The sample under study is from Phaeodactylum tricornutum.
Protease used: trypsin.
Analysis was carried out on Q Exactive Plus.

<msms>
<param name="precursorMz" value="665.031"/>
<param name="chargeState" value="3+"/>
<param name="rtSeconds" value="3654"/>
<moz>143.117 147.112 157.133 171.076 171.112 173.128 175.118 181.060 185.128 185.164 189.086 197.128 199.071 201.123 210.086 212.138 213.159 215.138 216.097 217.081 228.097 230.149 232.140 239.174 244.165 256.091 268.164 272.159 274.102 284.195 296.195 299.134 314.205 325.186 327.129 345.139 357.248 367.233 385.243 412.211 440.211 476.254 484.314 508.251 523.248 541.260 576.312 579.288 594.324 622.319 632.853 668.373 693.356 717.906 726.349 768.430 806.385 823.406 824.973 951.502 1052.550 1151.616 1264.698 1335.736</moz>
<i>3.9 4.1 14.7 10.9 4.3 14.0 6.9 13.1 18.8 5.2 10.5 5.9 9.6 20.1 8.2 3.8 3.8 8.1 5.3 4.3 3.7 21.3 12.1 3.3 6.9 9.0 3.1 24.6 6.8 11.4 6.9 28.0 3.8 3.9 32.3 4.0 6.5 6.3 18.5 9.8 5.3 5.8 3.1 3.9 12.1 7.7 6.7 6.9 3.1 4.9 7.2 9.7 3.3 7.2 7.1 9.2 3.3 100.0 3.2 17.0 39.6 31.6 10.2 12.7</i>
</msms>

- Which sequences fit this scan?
  ESGALTVAIVTKPFAFEGR
How sure: 99%

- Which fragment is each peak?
  823.406,y7
1052.550,y9
327.129,b4-H2O
1151.616,y10
272.159,internal TVA
230.149,internal TK
201.123,internal TV
185.128,internal AL
385.243,internal ALTV
951.502,y8
157.133,internal AL-CO
173.128,internal TV-CO
1335.736,y12
232.140,y2
284.195,internal VAI
189.086,a2
1264.698,y11
412.211,y7²⁺
668.373,y12²⁺
199.071,b2-H2O
768.430,y14²⁺
256.091,b3-H2O
215.138,internal LT
541.260,b6-H2O
632.853,y11²⁺
717.906,y13²⁺
726.349,y6
579.288,y5
296.195,internal LTV-H2O
175.118,y1
274.102,b3
576.312,y10²⁺
197.128,internal LT-H2O
476.254,y8²⁺
216.097,internal SGA
440.211,b5-H2O
185.164,internal IV-CO
171.112,internal VA
217.081,b2
345.139,b4
508.251,y4
143.117,internal VA-CO
212.138,internal TK-H2O
314.205,internal LTV
213.159,internal IV
806.385,y7-NH3
824.973,y15²⁺

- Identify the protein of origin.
  Cell division protein FtsZ (PTTT1_LOCUS50652, A0A8J9TYS6), residues 99 to 117.

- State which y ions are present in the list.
  y1, y2, y4, y5, y6, y7, y8, y9, y10, y11, y12, y13, y14 and y15.

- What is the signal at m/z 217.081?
  m/z 217.081 represents b2, namely the first 2 residues (ES), charge 1+.